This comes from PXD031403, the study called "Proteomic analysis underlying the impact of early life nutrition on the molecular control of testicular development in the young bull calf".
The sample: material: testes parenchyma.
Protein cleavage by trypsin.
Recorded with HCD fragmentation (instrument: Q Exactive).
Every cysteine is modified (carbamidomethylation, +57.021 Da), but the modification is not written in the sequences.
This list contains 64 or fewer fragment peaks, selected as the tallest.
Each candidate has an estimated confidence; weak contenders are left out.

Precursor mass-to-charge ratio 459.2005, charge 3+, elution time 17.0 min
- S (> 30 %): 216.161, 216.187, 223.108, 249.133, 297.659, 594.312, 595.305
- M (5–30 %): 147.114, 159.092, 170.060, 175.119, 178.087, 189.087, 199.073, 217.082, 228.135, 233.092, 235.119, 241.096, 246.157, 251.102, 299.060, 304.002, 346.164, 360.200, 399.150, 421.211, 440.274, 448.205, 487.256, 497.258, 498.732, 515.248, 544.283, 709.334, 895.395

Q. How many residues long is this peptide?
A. A total of 12 residues.

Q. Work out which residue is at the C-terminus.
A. Arginine (R)

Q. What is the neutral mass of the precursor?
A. 1374.580 Da, where the mass equals 3 times (m/z − 1.00728).

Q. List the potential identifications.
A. YSETDADPHNAR (99%)

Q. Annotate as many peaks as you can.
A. 175.119 -> y1+; 246.157 -> y2+; 360.200 -> y3+; 497.258 -> y4+; 249.133 -> y4++; 594.312 -> y5+; 297.659 -> y5++; 709.334 -> y6+; 895.395 -> y8+; 448.205 -> y8++; 498.732 -> y9++; 251.102 -> b2+; 346.164 -> y6-H2O++; 233.092 -> b2-H2O+; 223.108 -> a2+; 189.087 -> internal SE-CO; 199.073 -> internal SE-H2O; 217.082 -> internal SE; 235.119 -> internal PH; 399.150 -> internal DADP

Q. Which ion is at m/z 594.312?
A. m/z 594.312 is y5+: the last 5 residues (PHNAR), charge 1+.

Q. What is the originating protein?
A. Stearoyl-CoA desaturase 5 (SCD5, Q2KIA4), residues 142 to 153.

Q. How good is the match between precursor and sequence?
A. theoretical_mz=459.2006; error=-0.3 ppm.

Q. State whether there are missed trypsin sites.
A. No, none.